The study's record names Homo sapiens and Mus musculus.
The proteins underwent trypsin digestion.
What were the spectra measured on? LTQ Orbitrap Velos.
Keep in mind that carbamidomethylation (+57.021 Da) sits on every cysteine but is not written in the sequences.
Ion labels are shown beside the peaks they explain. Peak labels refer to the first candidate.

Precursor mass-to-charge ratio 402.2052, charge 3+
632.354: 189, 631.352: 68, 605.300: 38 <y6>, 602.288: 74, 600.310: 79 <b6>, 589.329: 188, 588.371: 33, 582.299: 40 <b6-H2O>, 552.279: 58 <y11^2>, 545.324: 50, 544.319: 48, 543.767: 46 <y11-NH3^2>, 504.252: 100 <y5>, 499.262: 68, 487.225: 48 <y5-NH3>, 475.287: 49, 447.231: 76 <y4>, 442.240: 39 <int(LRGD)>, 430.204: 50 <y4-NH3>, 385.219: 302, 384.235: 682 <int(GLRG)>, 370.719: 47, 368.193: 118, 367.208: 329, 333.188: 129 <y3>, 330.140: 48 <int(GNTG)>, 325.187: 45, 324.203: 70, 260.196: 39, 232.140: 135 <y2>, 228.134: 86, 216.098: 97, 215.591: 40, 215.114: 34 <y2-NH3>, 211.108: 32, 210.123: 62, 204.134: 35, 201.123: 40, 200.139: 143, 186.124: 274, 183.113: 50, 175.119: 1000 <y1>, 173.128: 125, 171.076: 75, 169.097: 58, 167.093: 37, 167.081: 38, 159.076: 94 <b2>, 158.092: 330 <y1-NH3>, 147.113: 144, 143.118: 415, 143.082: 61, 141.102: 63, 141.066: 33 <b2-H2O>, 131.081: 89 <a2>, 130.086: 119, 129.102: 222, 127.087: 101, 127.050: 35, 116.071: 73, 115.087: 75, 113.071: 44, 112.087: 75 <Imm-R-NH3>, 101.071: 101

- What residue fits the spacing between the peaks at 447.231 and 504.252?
  Subtraction gives 57.021, which matches the residue mass of glycine (G) (57.021).

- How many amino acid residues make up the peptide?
  Length: 12 residues.

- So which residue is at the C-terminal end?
  Residue: arginine (R).

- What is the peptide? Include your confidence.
  TGLRGDTGNTGR (0.99)

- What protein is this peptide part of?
  Collagen alpha-2(I) chain (Col1a2, Q01149, Mus musculus), residues 666 to 677.

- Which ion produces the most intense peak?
  Ion: y1. m/z: 175.119. Corresponds to the last residue (R), charge 1+.

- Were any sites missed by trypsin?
  Count: 1. Location: after R4.

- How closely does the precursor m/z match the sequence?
  Taking 402.2058 as the calculated m/z, the error equals -1.5 ppm.